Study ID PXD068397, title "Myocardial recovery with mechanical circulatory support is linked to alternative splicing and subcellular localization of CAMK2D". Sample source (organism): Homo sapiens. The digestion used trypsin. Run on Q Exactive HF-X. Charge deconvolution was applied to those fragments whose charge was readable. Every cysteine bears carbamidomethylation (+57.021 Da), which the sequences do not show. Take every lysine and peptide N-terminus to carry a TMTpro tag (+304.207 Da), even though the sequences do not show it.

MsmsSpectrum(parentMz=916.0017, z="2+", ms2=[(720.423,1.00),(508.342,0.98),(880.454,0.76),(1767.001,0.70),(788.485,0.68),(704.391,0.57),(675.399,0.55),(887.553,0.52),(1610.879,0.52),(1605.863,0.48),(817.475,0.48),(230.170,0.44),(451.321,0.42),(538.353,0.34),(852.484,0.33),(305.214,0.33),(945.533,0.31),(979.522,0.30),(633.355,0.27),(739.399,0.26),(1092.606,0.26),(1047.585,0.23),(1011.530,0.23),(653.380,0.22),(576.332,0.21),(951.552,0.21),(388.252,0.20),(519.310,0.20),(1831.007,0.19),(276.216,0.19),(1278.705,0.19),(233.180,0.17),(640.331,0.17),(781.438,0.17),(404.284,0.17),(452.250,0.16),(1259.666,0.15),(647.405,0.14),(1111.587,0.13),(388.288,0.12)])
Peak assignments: 720.42 -> y4; 508.34 -> y2; 880.45 -> y5; 788.49 -> b5-64; 675.40 -> b4-64; 887.55 -> b6-64; 451.32 -> y1; 852.48 -> b5; 305.21 -> whole tag; 979.52 -> y6; 739.40 -> b4; 1092.61 -> y7; 1047.59 -> b7-64; 576.33 -> b3-64; 951.55 -> b6; 1831.01 -> prec; 1278.71 -> y9; 640.33 -> b3; 452.25 -> b1; 1259.67 -> b9-64; 1111.59 -> b7
Proposed peptides:
- M(+15.99)TSVLVCPDGK, 99%
Molecular formula: C66[13C]14H137N15[15N]4O24S2
Theoretical neutral mass: 1829.9876 Da
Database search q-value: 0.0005
Neutral mass: 1829.989 Da
Specificity: one end was not made by the enzyme